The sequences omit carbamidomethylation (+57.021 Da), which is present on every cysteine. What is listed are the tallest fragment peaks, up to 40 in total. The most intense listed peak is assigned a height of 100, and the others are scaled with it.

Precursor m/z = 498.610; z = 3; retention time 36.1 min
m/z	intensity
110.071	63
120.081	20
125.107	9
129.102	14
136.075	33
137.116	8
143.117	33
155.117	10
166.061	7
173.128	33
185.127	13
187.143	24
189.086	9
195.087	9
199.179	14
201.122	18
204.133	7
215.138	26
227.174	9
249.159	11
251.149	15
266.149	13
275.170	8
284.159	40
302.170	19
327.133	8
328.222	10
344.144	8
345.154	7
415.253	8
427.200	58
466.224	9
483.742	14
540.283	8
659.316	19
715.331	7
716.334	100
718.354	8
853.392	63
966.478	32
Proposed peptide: LSTLILHGGGTVCR[Label:13C(6)15N(4)], confident, 99%
Chemical formula: C57[13C]6H110N16[15N]4O19S
Intensity explained: 74%
Bonds covered: 9 of 13
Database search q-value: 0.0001
Observed mass: 1492.808 Da
Order not shown by the fragments: L1-S2, G9-V12
Peak assignments:
* 110.071 = immonium H
* 173.128 = a2
* 185.127 = y1
* 187.143 = TL-CO internal
* 189.086 = ST internal
* 195.087 = HG internal
* 199.179 = LI-CO internal
* 201.122 = b2
* 215.138 = TL internal
* 227.174 = LI internal
* 251.149 = LH internal
* 284.159 = b3-H2O
* 302.170 = b3
* 328.222 = TLI internal
* 345.154 = y2
* 415.253 = b4
* 427.200 = y8 2+
* 483.742 = y9 2+
* 540.283 = y10 2+
* 659.316 = y6
* 716.334 = y7
* 853.392 = y8
* 966.478 = y9

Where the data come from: The sample comes from Homo sapiens. Sample details: strain: HEK293T; material: nuclear extract pull-down; extract: mononucleosome pull-down, in-gel digest; bait: H2AK119ub1 mononucleosome and unmodified H2A mononucleosome mixed. The peptides result from digestion with trypsin. Note that the data were acquired on Q Exactive with HCD fragmentation.